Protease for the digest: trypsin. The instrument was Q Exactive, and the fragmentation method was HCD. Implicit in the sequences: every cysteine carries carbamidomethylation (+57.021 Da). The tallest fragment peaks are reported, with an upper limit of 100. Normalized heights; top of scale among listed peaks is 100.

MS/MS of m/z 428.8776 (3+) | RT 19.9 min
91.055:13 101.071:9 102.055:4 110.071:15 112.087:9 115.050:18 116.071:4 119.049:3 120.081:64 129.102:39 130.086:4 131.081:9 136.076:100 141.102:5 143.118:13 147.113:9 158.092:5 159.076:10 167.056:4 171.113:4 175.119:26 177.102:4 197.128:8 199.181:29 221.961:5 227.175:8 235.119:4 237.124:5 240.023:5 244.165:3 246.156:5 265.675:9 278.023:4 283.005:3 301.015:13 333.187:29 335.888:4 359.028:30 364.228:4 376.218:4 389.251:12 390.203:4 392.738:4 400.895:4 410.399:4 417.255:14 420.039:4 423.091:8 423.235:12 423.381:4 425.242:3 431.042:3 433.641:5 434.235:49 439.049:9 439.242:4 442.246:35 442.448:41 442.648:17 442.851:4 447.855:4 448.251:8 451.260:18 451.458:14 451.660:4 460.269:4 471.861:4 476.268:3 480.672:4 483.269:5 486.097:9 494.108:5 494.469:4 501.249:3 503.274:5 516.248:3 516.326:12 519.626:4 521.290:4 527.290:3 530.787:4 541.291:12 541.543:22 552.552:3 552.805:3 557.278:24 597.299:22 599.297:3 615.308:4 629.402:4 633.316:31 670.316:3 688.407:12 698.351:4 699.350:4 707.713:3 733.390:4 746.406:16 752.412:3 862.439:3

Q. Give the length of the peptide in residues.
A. Residues: 11.

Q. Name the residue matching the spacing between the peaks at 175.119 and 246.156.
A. The gap equals 71.037 and corresponds to alanine (A), which has a residue mass of 71.037.

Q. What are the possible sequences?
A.
1) ASK[GG]DATYTSAR	0.99

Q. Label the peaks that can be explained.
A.
m/z 112.09: immonium R-NH3
m/z 131.08: a2
m/z 136.08: immonium Y
m/z 158.09: y1-NH3
m/z 159.08: b2
m/z 175.12: y1
m/z 246.16: y2
m/z 333.19: y3
m/z 434.24: y4
m/z 516.25: b4
m/z 597.30: y5
m/z 670.32: b6-H2O
m/z 698.35: y6

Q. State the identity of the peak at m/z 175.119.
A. It is y1 at m/z 175.119: the last residue (R), charge 1+.

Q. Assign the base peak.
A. Ion immonium Y is the peak at m/z 136.076: the immonium ion of tyrosine.